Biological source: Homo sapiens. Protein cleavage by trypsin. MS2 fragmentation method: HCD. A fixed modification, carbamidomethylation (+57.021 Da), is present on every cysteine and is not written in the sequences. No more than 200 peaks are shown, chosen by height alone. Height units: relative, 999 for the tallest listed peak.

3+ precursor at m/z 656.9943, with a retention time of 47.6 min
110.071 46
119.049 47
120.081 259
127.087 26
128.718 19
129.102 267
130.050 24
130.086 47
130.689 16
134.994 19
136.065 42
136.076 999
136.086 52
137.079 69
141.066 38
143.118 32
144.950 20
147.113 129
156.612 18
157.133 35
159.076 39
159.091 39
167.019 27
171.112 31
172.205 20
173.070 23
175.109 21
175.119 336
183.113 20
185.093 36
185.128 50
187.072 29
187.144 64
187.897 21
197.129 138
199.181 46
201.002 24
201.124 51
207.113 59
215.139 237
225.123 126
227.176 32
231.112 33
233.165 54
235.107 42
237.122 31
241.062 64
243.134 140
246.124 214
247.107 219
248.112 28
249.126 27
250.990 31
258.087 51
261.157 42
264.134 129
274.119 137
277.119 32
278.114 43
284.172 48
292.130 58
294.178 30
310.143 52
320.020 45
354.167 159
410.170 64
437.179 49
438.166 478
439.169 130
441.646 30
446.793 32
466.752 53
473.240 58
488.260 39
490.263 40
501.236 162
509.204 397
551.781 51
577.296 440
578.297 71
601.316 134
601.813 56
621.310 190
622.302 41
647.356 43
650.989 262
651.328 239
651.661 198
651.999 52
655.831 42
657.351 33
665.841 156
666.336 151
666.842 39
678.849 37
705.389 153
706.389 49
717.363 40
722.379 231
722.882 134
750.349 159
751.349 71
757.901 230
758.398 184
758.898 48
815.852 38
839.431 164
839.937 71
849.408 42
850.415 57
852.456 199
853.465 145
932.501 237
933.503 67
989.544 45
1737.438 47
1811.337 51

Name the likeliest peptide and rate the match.
QYYALEVSYFKSSLDR (0.99)

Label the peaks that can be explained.
120.081 [imm F], 136.076 [imm Y], 137.079 [imm Y 13C], 157.133 [int(AL-CO)], 175.119 [y1], 183.113 [int(SL-H2O)], 185.128 [int(AL)], 201.124 [int(SL)], 207.113 [int(YA-CO)], 215.139 [int(LE-CO)], 225.123 [int(LE-H2O)], 235.107 [int(YA)], 237.122 [y4-NH3 2+], 243.134 [int(LE)], 264.134 [a2], 274.119 [b2-H2O], 292.130 [b2], 437.179 [b3-H2O], 438.166 [b3-NH3], 439.169 [b3-NH3 13C], 473.240 [y4-NH3], 490.263 [y4], 509.204 [b4-NH3], 551.781 [y9 2+], 577.296 [y5], 578.297 [y5 13C], 601.316 [y10 2+], 601.813 [y10 2+ 13C], 621.310 [b5-H2O], 650.989 [p-H2O 3+], 651.328 [p-H2O 3+ 13C], 651.661 [p-H2O 3+ 13C2], 651.999 [p-H2O 3+ 13C3], 665.841 [y11 2+], 705.389 [y6], 706.389 [y6 13C], 722.379 [y12 2+], 722.882 [y12 2+ 13C], 750.349 [b6-H2O], 751.349 [b6-H2O 13C], 757.901 [y13 2+], 758.398 [y13 2+ 13C], 758.898 [y13 2+ 13C2], 839.431 [y14 2+], 839.937 [y14 2+ 13C], 849.408 [b7-H2O], 852.456 [y7], 853.465 [y7 13C]

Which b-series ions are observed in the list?
b2.

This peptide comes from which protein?
COP9 signalosome complex subunit 5 (COPS5, Q92905), residues 220 to 235.

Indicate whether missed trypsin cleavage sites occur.
1, C-terminal to K11.

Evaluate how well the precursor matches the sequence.
Using the theoretical m/z of 656.9949, one obtains an error of -0.9 ppm.